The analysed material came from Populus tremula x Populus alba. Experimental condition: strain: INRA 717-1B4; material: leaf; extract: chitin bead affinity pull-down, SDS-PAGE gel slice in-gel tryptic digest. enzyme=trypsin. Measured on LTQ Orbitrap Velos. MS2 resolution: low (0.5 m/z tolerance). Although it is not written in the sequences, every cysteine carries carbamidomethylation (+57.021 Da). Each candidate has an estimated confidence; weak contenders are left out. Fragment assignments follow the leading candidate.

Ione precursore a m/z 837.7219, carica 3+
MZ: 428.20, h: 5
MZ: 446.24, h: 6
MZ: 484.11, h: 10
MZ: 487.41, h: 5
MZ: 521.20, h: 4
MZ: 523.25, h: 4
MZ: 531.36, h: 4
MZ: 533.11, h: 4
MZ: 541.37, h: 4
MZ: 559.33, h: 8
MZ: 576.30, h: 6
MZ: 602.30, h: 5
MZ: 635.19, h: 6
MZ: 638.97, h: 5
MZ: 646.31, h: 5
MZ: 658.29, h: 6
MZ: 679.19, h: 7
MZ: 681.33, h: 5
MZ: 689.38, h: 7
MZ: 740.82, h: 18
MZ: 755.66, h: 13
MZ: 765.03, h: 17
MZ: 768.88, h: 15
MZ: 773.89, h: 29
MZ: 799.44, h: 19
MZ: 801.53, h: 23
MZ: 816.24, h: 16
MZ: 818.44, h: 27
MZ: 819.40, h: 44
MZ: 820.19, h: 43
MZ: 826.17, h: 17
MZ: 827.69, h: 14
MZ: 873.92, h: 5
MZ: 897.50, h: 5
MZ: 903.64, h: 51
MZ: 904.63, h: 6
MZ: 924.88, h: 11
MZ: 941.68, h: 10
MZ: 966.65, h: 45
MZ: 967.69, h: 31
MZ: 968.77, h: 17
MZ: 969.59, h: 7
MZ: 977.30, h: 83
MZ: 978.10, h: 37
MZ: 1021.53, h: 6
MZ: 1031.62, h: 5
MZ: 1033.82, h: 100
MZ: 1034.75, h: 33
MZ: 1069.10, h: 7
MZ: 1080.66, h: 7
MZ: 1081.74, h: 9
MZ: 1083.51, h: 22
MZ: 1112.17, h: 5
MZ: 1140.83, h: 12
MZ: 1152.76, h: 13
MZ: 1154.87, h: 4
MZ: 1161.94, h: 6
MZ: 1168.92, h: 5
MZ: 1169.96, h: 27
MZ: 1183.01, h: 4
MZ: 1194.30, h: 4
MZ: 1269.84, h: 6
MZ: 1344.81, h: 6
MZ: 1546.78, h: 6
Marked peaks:
1033.82,y18 2+
977.30,y17 2+
903.64,y16 2+
966.65,y8
967.69,y8 isotope
1083.51,y19 2+
740.82,y13 2+
1140.83,y20 2+
484.11,y8 2+
559.33,b6
1080.66,y9
446.24,b5
1031.62,b10
1168.92,y21 2+
428.20,b5-H2O
1183.01,b22 2+
Peptide candidates:
- SSGDVLFDTSPDTSNPDTFLVFK plus a sodium ion in place of a proton (+21.982 Da), site not determined - fairly high, 90%